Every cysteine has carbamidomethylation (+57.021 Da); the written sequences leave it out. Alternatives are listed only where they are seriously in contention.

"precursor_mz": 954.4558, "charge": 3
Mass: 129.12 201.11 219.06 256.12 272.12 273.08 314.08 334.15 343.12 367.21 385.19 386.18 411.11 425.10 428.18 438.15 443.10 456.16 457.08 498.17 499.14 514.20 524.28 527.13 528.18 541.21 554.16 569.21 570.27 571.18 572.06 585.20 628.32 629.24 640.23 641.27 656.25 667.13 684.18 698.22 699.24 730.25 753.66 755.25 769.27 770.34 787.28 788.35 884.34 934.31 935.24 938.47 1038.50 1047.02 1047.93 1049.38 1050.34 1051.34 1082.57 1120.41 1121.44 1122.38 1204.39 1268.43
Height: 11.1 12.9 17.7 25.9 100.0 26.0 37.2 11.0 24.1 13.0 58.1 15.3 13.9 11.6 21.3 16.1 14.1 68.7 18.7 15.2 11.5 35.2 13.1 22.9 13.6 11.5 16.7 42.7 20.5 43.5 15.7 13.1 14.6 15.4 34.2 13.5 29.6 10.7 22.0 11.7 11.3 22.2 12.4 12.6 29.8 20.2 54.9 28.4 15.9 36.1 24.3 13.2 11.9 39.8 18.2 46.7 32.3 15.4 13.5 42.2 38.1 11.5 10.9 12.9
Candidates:
1) AAIEALAEPTDEQLAAM[Oxidation]ADFGTDELPR [99%]
Modifications: oxidation on M17
Calculated monoisotopic mass: 2860.3437 Da
Precursor mass error: +0.7 ppm
Bonds covered: 15 of 26
From protein: Protein asunder (Asun, Q9VEX5)
Precursor neutral mass: 2860.346 Da
Order taken from the database: A1-I3, E4-A5, P9-D11, E12-M17, P26-R27
Annotation:
y(2)+ 272.12
y(3)+ 385.19
y(4)+ 514.20
y(5)+ 629.24
y(6)+ 730.25
y(7)+ 787.28
y(8)+ 934.31
y(9)+ 1049.38
y(10)+ 1120.41
y(19)++ 1047.02
b(3)+ 256.12
b(5)+ 456.16
b(6)+ 569.21
b(7)+ 640.23
b(8)+ 769.27
b(11)+ 1082.57
b(5)-H2O+ 438.15
a(5)+ 428.18
a(6)+ 541.21
y(3)+ isotope 386.18
b(5)+ isotope 457.08
b(6)+ isotope 570.27
b(7)+ isotope 641.27
y(7)+ isotope 788.35
y(8)+ isotope 935.24
y(9)+ isotope 1050.34

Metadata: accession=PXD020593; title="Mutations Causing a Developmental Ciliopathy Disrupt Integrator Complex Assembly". Species in the dataset: Drosophila melanogaster and Homo sapiens. The enzyme used for digestion was trypsin. Mass spectrometer used: Orbitrap Fusion. The fragment scans are low resolution (about ±0.5 m/z).